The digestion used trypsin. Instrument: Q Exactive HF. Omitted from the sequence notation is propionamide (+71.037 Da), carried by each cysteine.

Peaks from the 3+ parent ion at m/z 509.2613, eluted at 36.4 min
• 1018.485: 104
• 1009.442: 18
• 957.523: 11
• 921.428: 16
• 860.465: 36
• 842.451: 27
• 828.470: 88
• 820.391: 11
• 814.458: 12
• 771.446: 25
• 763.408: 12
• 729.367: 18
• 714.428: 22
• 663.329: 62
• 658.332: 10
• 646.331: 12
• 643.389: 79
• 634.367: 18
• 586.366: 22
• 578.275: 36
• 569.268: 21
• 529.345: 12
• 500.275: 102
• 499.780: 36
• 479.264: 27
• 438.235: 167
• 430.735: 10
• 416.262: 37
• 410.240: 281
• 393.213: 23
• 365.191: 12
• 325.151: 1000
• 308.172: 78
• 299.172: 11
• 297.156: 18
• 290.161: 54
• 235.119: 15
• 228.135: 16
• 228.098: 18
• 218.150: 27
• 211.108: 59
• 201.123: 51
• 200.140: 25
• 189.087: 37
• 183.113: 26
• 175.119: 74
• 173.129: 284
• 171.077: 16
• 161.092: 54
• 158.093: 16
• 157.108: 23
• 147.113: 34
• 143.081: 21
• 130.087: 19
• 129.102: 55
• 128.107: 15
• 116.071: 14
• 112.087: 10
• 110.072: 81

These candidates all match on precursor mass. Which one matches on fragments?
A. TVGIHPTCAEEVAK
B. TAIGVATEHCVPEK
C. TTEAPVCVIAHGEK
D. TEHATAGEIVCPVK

A (TVGIHPTCAEEVAK). Per candidate, the matched b and y ions number 8 for A, 2 for B, 1 for C and 1 for D.

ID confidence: 99%
Assigned peaks: [(110.072, "immonium H"), (129.102, "y1-18"), (130.087, "y1-17"), (147.113, "y1"), (173.129, "a2"), (183.113, "b2-18"), (200.140, "y2-18"), (201.123, "b2"), (218.150, "y2"), (308.172, "int. GIH"), (569.268, "y10-18(2+)"), (578.275, "y10(2+)"), (663.329, "y12(2+)"), (820.391, "y7"), (921.428, "y8"), (1018.485, "y9")]
Probably co-isolated: TSGGAGGLGALR (2+), giving y1 175.119, b2 189.087, y4 416.262, y5 529.345, y6 586.366, y7 643.389, y8 714.428, y9 771.446, y10 828.470